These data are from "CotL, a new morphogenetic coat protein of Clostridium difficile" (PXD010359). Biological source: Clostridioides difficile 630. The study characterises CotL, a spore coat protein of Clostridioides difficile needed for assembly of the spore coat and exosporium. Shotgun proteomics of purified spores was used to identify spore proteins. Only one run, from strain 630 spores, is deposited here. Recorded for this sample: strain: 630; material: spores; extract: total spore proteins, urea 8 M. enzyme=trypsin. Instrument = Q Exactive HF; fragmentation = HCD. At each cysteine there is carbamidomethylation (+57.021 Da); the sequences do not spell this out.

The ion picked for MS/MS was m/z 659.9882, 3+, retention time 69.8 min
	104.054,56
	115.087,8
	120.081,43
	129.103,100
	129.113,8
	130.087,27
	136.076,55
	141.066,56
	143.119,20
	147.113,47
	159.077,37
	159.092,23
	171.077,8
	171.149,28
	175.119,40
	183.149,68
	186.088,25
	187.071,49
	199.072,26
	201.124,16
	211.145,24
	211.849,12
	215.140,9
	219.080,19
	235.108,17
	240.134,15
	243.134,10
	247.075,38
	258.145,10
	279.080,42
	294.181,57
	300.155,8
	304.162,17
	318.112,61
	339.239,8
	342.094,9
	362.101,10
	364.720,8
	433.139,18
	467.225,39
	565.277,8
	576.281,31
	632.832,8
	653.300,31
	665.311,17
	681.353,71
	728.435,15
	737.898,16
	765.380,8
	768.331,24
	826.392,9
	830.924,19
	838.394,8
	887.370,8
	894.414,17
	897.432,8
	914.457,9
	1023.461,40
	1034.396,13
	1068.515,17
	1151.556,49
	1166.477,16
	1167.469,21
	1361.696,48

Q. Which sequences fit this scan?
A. ADMDALPIKEENDLEFK (prob. 99%)

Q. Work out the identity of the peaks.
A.
129.103  y1-H2O
681.353  y11++
183.149  LP-CO internal
318.112  b3
294.181  y2
104.054  M immonium
187.071  b2
1151.556  y9
1361.696  y11
147.113  y1
120.081  F immonium
1023.461  y8
247.075  DM internal
159.077  a2
576.281  y9++
130.087  y1-NH3
211.145  LP internal
219.080  DM-CO internal
830.924  y14++
433.139  b4
894.414  y7
737.898  y12++
240.134  KE-H2O internal
243.134  LE internal
362.101  DMD internal
258.145  KE internal
215.140  LE-CO internal
632.832  y10++
300.155  DAL internal
339.239  PIK internal
765.380  y6